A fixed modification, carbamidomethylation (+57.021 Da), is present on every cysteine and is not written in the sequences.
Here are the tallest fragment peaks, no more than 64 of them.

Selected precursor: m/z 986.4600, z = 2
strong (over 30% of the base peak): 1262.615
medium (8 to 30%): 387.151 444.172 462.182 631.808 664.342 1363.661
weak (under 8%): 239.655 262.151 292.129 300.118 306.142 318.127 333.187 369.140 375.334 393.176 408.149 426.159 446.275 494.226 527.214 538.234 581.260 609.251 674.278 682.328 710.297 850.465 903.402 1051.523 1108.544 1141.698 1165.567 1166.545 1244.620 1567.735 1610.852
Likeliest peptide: [Acetyl]-SSTSGFTPGGGGSSVSMIASR (confidence 0.99)
PTMs: acetylation on the N-terminus
Calculated monoisotopic mass: 1970.9004 Da
Precursor mass error: +2.6 ppm
Intensity explained: 89%
Protein: Nuclear autoantigenic sperm protein (NASP, P49321)
Annotation: 262.151: y2; 292.129: int(SGF); 300.118: b3-H2O; 306.142: int(GFT); 318.127: b3; 333.187: y3; 387.151: b4-H2O; 393.176: int(TSGF); 444.172: b5-H2O; 446.275: y4; 462.182: b5; 581.260: a6; 609.251: b6; 631.808: y14²⁺; 664.342: y6; 682.328: y15²⁺; 710.297: b7; 1051.523: y11; 1108.544: y12; 1165.567: y13; 1244.620: y14-H2O; 1262.615: y14; 1363.661: y15; 1567.735: y17

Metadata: The sample was prepared from Homo sapiens. Sample details: material: exosomes (extracellular vesicles) from AML blasts; clinical group: acute myeloid leukemia; method: LC-MS/MS, Q Exactive. The spectra were recorded with HCD fragmentation.